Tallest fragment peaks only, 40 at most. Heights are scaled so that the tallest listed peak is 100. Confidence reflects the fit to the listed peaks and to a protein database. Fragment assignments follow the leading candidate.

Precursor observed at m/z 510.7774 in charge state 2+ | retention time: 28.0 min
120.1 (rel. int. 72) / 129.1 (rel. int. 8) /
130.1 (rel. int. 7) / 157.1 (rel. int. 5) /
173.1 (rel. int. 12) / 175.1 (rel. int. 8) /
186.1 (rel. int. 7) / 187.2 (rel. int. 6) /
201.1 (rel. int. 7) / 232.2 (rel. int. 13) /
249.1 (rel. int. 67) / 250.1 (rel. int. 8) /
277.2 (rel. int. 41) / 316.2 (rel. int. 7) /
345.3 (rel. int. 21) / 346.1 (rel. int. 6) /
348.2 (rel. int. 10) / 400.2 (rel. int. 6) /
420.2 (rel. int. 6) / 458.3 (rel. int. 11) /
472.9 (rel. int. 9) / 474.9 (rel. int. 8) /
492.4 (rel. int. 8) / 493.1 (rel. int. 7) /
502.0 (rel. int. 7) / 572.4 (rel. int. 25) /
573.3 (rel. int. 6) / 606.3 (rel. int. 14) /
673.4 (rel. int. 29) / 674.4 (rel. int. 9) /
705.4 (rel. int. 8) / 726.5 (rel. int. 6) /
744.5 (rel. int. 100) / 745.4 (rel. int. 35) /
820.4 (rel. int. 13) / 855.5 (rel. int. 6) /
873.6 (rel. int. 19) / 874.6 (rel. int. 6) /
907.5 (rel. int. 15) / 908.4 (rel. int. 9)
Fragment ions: 744.5 [y7]; 249.1 [a2]; 277.2 [b2]; 745.4 [y7+i]; 673.4 [y6]; 572.4 [y5]; 345.3 [y3]; 873.6 [y8]; 232.2 [y2]; 458.3 [y4]; 348.2 [b3]; 674.4 [y6+i]; 175.1 [y1]; 502.0 [p-18(2+)]; 855.5 [y8-18]; 874.6 [y8+i]; 726.5 [y7-18]; 573.3 [y5+i]; 157.1 [y1-18]
Best candidate: FEATNIIGR
Probability: 99%
Not ruled out: none found
Elemental formula: C45H73N13O14; Precursor mass error: +0.2 ppm; Matched intensity: 64%; Cleavages seen: 8 of 8; Protein match: UPF0288 protein MCON_0394 (MCON_0394, F4BVZ4); Location: 477-485; Observed mass: 1019.540 Da; Order not fixed by the main ion series: none

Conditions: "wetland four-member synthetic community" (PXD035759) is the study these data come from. A four-species synthetic wetland community (cellulolytic fermenter, sulfate reducer, hydrogenotrophic and acetoclastic methanogens) was grown on cellulose for 7 days, with or without daily sulfate addition, to study cross-feeding and the response to sulfate intrusion. The sample: organism: Ruminiclostridium cellulolyticum + Desulfovibrio vulgaris + Methanospirillum hungatei + Methanosaeta concilii; strain: H10 + Hildenborough + JF-1 + GP6; material: cells (quad-culture cell pellet); medium: modified VM medium with 10 g/L cellulose. Digestion protease: trypsin. Mass spectrometer: LTQ Orbitrap Elite. Fragmentation method: HCD. Expect fragment mass errors of up to 0.5 m/z.